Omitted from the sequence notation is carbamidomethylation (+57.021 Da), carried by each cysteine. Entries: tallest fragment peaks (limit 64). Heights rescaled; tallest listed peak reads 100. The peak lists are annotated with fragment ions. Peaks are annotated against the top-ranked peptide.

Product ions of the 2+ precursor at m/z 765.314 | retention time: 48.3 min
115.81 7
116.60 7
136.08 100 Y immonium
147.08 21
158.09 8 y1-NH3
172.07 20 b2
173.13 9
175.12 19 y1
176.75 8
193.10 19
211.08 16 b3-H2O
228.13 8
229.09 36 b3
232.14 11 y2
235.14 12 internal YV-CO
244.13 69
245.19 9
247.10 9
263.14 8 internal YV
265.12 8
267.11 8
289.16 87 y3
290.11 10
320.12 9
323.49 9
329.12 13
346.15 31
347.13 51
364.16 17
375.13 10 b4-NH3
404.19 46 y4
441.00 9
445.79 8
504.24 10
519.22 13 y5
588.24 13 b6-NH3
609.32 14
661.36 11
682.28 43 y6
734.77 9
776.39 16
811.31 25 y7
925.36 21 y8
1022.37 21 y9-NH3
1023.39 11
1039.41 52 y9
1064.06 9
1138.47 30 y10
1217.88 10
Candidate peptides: {"GNGYVNNEYDDGGR": 0.99}
PTMs: none
Elemental formula: C62H88N20O26
Theoretical neutral mass: 1528.6179 Da
Backbone bonds with an ion: 12 of 13
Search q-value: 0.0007
Measured neutral mass: 1528.613 Da
Order not fixed by the main ion series: G1-N2

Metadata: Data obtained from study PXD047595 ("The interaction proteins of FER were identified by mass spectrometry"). The sample comes from Arabidopsis thaliana. The sample was digested using trypsin. The measurements used Q Exactive Plus as the mass spectrometer and HCD for fragmentation.